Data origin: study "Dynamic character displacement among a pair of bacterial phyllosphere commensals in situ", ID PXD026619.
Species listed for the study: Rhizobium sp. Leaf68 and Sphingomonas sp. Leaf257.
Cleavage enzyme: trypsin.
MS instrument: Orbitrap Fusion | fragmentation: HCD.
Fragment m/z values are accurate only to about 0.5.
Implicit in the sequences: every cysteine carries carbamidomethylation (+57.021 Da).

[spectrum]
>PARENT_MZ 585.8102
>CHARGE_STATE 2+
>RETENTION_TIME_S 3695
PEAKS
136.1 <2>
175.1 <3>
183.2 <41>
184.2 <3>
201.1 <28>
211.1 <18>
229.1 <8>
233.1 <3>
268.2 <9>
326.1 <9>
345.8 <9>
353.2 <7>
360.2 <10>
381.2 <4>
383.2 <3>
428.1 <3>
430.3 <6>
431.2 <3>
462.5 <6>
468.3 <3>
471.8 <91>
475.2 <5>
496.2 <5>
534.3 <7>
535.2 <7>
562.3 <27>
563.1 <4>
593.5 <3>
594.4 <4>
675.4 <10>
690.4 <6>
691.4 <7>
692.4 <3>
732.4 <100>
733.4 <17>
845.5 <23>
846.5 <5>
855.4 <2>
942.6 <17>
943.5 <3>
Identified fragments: 175.1 = y1 | 201.1 = a2 | 211.1 = b2-H2O | 326.1 = b3 | 360.2 = y3 | 468.3 = a5 | 471.8 = y9^2 | 475.2 = y4 | 496.2 = b5 | 562.3 = y5 | 563.1 = y5 isotope | 675.4 = y6 | 732.4 = y7 | 733.4 = y7 isotope | 845.5 = y8 | 846.5 = y8 isotope | 942.6 = y9 | 943.5 = y9 isotope
Peptide: DLPLGLSDNAR (0.99)
PTMs: none
Calculated monoisotopic mass: 1169.6041 Da
Share of listed intensity explained: 72%
Bonds covered: 8 of 10
Observed mass: 1169.606 Da